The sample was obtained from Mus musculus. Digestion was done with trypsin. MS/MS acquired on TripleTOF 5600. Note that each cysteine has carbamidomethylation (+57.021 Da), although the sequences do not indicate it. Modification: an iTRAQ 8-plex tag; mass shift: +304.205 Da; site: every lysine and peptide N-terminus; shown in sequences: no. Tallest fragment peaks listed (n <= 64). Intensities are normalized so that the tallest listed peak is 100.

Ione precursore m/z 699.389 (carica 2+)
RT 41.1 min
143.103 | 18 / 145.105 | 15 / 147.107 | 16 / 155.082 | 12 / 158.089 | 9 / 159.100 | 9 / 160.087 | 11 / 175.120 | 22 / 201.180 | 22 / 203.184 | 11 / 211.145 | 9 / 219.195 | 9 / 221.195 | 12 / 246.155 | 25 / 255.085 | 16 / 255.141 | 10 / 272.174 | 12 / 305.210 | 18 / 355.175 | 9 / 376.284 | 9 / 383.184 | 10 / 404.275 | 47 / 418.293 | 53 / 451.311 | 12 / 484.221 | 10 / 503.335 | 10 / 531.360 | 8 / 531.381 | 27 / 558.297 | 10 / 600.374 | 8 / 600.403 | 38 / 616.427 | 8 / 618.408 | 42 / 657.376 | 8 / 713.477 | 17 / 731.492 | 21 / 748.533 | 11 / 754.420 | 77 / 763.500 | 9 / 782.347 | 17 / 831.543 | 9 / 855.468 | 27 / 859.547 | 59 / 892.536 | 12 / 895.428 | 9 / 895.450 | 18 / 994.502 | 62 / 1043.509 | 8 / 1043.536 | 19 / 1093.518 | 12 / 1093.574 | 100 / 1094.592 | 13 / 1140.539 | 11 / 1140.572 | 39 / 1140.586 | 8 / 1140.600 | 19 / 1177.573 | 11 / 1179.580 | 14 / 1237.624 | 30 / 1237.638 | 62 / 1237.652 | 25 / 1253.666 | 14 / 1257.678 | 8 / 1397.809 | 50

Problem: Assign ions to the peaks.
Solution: 175.120 (y1); 246.155 (y2); 782.347 (y6); 895.428 (y7); 994.502 (y8); 404.275 (b1); 616.427 (b3); 763.500 (b4); 892.536 (b5); 376.284 (a1); 305.210 (intact tag)

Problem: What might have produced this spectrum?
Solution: VVLFEMEAR, probability 99%
Another precursor seems to contribute: LLSLQPPGMTPVSQAPR, charge 3, m/z 699.40; its peaks: 531.381 (b2); 558.297 (y5); 618.408 (b3); 731.492 (b4); 754.420 (y7); 855.468 (y8); 859.547 (b5); 1140.572 (y11); 1237.624 (y12)